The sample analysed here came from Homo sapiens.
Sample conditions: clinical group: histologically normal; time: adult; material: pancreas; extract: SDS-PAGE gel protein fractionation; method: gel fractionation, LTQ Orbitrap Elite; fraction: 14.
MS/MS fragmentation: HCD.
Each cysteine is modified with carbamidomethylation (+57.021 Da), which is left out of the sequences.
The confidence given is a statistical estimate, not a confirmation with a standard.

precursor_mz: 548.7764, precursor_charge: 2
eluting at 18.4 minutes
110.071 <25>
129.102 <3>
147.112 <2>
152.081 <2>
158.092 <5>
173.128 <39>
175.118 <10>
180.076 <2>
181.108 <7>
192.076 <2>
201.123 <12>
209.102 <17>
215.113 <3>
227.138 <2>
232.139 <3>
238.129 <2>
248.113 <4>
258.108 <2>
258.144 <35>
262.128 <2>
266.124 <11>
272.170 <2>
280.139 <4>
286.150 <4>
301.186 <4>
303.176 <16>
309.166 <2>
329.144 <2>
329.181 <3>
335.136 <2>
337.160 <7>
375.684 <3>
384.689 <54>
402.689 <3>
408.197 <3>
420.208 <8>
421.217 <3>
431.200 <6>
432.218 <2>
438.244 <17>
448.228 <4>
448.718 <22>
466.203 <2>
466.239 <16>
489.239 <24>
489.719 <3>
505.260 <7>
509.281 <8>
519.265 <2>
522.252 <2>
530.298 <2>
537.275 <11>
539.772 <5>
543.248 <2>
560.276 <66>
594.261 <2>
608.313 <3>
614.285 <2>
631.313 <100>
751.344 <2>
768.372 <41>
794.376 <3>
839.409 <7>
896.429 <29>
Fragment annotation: imm. H = 110.071, y1-NH3 = 158.092, a2 = 173.128, y1 = 175.118, int. AH-CO = 181.108, b2 = 201.123, int. AH = 209.102, y2-NH3 = 215.113, y2 = 232.139, int. AGE = 258.108, b3 = 258.144, int. GAH = 266.124, int. AHA = 280.139, y3-NH3 = 286.150, a4 = 301.186, y3 = 303.176, int. AAGE = 329.144, b4 = 329.181, int. GAHA = 337.160, y8-H2O++ = 375.684, y8++ = 384.689, y9++ = 420.208, y4 = 432.218, a5 = 438.244, b5-H2O = 448.228, y10++ = 448.718, b5 = 466.239, y5 = 489.239, y11++ = 505.260, a6 = 509.281, b6-H2O = 519.265, b6 = 537.275, prec-H2O++ = 539.772, y6-NH3 = 543.248, y6 = 560.276, b7 = 608.313, y7-NH3 = 614.285, y7 = 631.313, y8-NH3 = 751.344, y8 = 768.372, b9 = 794.376, y9 = 839.409, y10 = 896.429
Best match: SLGAHAAGEAGR, confident
Modifications: none | Theoretical neutral mass: 1095.5421 Da | Intensity explained: 93% | Cleavages seen: 11 of 11 | Protein's organism: Homo sapiens | Precursor neutral mass: 1095.538 Da